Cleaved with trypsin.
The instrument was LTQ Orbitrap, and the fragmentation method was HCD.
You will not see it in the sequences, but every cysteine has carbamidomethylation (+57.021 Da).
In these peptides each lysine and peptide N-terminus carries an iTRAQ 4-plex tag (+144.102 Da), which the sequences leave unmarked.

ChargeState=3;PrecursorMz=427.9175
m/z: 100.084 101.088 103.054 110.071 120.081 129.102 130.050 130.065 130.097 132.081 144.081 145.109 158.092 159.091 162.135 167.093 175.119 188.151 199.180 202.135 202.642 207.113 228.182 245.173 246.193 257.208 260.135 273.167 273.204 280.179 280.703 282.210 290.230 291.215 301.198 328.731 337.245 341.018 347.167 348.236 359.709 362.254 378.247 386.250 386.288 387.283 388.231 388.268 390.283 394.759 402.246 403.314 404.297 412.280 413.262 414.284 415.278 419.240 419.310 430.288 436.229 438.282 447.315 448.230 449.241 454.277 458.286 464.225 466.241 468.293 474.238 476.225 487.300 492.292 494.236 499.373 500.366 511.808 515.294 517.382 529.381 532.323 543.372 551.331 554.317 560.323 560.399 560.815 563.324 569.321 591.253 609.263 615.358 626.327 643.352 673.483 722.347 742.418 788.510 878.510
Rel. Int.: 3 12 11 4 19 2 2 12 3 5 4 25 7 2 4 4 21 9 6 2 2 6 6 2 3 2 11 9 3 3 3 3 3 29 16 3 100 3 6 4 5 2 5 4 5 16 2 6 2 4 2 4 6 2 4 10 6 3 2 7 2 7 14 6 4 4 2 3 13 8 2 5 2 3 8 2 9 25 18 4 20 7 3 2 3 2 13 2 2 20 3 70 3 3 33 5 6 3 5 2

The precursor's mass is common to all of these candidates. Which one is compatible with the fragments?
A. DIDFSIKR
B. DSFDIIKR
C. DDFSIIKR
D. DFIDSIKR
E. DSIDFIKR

B, namely DSFDIIKR.

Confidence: confident, 99%
Assignments:
- 175.12: y1
- 447.32: y2
- 560.40: y3
- 280.70: y3 2+
- 673.48: y4
- 337.25: y4 2+
- 788.51: y5
- 394.76: y5 2+
- 468.29: y6 2+
- 511.81: y7 2+
- 260.14: b1
- 347.17: b2
- 494.24: b3
- 609.26: b4
- 722.35: b5
- 554.32: b7 2+
- 158.09: y1-NH3
- 430.29: y2-NH3
- 543.37: y3-NH3
- 328.73: y4-NH3 2+
- 476.23: b3-H2O
- 591.25: b4-H2O
- 466.24: a3
- 386.29: int IK
- 499.37: int IIK
- 120.08: imm(F)
- 145.11: intact tag